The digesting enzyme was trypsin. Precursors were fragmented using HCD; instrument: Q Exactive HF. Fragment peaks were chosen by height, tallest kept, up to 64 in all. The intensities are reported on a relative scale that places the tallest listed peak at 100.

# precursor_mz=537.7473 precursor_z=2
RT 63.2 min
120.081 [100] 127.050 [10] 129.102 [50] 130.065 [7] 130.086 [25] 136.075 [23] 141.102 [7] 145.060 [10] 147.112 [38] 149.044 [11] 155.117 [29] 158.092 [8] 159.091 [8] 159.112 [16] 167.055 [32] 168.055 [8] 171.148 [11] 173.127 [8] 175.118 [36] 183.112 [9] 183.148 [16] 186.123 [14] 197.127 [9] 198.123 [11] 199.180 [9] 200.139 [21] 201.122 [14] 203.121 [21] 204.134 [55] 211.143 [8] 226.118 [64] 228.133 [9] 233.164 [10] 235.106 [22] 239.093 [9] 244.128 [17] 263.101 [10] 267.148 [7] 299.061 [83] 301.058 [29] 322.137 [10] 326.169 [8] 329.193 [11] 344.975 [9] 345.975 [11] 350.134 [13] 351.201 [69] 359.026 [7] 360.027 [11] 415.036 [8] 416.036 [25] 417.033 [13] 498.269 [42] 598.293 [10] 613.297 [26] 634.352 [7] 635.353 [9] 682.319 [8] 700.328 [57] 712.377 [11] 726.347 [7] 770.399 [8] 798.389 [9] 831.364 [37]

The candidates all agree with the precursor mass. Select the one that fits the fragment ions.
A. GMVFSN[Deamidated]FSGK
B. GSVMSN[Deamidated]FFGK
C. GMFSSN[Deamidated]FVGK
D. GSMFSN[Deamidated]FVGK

B - GSVMSN[Deamidated]FFGK. Matched b and y ion counts: 2 for A, 9 for B, 2 for C and 3 for D.

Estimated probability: 99%
What each peak is:
147.112 → y1+
204.134 → y2+
351.201 → y3+
498.269 → y4+
613.297 → y5+
700.328 → y6+
831.364 → y7+
145.060 → b2+
244.128 → b3+
129.102 → y1-H2O+
130.086 → y1-NH3+
186.123 → y2-H2O+
682.319 → y6-H2O+
127.050 → b2-H2O+
226.118 → b3-H2O+
235.106 → N[Deamidated]F-CO internal
263.101 → N[Deamidated]F internal
350.134 → SN[Deamidated]F internal
120.081 → F immonium